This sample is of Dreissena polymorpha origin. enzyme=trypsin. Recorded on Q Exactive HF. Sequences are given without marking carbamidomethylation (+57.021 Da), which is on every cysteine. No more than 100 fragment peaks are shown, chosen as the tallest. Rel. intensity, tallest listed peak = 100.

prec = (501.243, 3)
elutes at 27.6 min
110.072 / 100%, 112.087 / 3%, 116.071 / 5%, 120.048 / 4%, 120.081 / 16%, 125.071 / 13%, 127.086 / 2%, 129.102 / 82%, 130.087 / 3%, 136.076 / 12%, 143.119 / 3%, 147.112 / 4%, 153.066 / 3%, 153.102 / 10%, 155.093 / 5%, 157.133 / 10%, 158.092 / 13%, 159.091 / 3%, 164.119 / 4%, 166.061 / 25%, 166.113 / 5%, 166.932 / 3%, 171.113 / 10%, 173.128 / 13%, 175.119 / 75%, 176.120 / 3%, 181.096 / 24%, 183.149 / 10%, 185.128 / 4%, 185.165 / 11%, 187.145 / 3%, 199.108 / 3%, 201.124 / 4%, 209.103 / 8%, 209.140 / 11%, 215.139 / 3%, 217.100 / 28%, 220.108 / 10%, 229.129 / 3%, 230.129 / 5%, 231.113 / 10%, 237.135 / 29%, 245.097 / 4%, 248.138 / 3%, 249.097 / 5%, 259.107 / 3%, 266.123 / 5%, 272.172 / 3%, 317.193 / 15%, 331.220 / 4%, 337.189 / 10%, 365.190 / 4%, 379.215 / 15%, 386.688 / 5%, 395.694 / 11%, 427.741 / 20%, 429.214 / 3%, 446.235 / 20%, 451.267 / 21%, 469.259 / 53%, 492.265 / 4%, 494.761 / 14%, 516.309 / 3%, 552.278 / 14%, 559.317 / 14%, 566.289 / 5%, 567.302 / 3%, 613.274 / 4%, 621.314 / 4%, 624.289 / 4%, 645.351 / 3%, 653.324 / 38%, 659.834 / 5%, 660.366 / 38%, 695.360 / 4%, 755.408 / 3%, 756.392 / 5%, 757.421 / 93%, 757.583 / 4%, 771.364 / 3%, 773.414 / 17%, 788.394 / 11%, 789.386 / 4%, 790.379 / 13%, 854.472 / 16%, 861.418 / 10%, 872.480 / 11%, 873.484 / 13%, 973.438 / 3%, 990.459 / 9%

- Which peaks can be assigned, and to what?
  175.119 = y1 +R; 451.267 = y3 +YI; 566.289 = y4 +D; 653.324 = y5 +S; 790.379 = y6 +H; 395.694 = y6++; 861.418 = y7 +A; 990.459 = y8 +E; 237.135 = b2 +VH; 365.190 = b3 +Q; 158.092 = y1-NH3; 386.688 = y6-H2O++; 973.438 = y8-NH3; 209.140 = a2; 110.072 = H immonium; 112.087 = R-NH3 immonium; 120.081 = F immonium; 136.076 = Y immonium; 176.120 = y1 M+1

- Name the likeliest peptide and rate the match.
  {"VHQFEAHSDYIR": "very high"}
Apparently also in the isolation window: M[Oxidation]PPTIEAAR [z=2] - 317.193 = y3; 446.235 = y4; 559.317 = y5; 660.366 = y6; 757.421 = y7; 854.472 = y8